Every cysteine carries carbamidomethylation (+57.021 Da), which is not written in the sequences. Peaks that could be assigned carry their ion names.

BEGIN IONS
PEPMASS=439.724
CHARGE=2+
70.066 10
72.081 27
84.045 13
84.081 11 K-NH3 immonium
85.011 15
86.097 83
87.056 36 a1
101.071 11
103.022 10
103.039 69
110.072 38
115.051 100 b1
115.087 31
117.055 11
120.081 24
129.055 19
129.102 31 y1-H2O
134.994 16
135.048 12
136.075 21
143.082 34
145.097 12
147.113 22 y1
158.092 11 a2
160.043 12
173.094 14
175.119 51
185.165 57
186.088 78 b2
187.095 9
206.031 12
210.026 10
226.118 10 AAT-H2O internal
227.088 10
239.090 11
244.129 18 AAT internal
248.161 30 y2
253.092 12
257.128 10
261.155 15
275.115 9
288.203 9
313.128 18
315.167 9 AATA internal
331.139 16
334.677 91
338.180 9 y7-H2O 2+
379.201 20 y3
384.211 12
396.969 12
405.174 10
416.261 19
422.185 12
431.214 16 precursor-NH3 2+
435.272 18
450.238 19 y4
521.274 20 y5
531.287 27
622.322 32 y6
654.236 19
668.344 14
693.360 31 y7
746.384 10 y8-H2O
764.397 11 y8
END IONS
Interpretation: (carb)-AAATAAMTK
Certainty: probable
Modifications: carbamylation on the N-terminus
Elemental formula: C35H63N11O13S
Explained intensity: 35%
Order not shown by the fragments: none

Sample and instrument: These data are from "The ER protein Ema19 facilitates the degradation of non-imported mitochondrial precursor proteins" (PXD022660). The study covers Chlamydomonas reinhardtii and Saccharomyces cerevisiae. Sample conditions: material: cell lysate; medium: full medium with 2% glucose; extract: GFP-Trap co-immunoprecipitation, on-bead tryptic digest. Enzyme: trypsin. Spectra from Q Exactive HF. The peak lists were processed by MaxQuant, which moves fragments of known charge to their 1+ m/z.